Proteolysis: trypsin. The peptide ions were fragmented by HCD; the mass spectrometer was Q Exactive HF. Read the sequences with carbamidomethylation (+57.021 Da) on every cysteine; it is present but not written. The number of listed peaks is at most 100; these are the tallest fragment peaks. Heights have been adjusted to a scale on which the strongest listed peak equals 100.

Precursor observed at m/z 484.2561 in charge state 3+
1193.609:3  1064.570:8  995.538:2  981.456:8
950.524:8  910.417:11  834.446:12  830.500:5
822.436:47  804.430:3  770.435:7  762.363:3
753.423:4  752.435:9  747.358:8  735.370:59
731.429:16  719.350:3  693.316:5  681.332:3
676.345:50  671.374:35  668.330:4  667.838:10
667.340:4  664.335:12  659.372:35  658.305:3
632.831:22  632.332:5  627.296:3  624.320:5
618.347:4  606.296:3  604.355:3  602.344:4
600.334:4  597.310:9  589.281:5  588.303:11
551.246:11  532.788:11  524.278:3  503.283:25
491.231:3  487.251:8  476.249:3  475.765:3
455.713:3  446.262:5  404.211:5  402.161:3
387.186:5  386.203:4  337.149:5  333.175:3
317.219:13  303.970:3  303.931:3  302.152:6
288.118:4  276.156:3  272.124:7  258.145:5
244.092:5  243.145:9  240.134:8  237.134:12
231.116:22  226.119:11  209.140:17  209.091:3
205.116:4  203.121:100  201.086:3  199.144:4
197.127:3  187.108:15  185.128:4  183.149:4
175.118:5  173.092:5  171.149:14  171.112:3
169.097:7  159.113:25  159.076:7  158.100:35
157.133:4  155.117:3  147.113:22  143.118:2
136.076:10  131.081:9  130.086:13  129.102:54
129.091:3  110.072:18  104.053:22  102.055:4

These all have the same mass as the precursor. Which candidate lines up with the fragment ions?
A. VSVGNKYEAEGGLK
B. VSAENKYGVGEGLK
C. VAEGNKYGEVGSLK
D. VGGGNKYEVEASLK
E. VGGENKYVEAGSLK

Best fit: B

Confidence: 99%
Annotated peaks:
immonium E 102.055
y1-18 129.102
y1-17 130.086
immonium Y 136.076
y1 147.113
y3^2+ 159.113
b2-18 169.097
b2 187.108
b3-18 240.134
int. GEG 244.092
b3 258.145
int. SAE 288.118
y3 317.219
b4 387.186
int. SAEN 402.161
y4 446.262
y9^2+ 475.765
y5 503.283
y10-17^2+ 524.278
y10^2+ 532.788
y11-18^2+ 588.303
y11^2+ 597.310
y6 602.344
y12-17^2+ 624.320
y12^2+ 632.831
y7 659.372
y13-18^2+ 667.340
y13-17^2+ 667.838
y13^2+ 676.345
y8-18 804.430
y8 822.436
y9 950.524
y10 1064.570
y11 1193.609
Likely co-fragmented peptide: MVALM(ox)QEK [z=2] - b2 231.116, y2 276.156, b3 302.152, y3 404.211, y4 551.246, y5 664.335, y6 735.370